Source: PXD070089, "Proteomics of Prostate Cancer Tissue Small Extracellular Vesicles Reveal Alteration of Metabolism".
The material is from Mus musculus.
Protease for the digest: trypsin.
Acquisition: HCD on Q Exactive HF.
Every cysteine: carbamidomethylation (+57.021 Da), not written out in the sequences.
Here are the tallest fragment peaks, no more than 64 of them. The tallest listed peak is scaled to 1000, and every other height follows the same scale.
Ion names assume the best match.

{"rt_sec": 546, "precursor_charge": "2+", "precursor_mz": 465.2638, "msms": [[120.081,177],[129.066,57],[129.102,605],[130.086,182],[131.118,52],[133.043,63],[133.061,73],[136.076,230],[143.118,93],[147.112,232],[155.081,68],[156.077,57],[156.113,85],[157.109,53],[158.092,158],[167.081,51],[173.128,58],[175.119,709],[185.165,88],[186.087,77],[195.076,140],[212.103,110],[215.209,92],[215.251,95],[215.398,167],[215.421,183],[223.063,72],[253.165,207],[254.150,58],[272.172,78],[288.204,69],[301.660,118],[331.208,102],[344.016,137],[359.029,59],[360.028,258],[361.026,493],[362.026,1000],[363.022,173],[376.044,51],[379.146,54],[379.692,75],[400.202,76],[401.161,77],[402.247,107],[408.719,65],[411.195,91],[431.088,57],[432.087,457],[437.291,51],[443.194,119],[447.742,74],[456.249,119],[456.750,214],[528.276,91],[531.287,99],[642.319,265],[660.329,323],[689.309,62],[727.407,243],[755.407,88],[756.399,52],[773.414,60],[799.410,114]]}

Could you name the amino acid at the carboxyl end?
It is arginine (R).

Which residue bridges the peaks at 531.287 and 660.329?
The interval measures 129.042 and matches glutamate (E), residue mass 129.043.

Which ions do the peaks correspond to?
175.119 = y(1), 288.204 = y(2), 402.247 = y(3), 531.287 = y(4), 660.329 = y(5), 408.719 = y(6)²⁺, 528.276 = b(4), 642.319 = b(5), 755.407 = b(6), 157.109 = y(1)-H2O, 158.092 = y(1)-NH3, 799.410 = y(6)-NH3, 400.202 = y(6)-NH3²⁺, 253.165 = b(2)-NH3, 727.407 = a(6), 456.750 = parent-NH3²⁺

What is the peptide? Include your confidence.
LREENIR (0.90)

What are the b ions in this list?
b4, b5 and b6.

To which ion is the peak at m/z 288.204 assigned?
The m/z 288.204 peak is y(2), meaning the last 2 residues (IR), charge 1+.

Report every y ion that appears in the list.
y1, y2, y3, y4, y5 and y6.

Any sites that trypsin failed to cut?
The number of missed sites is 1: after R2.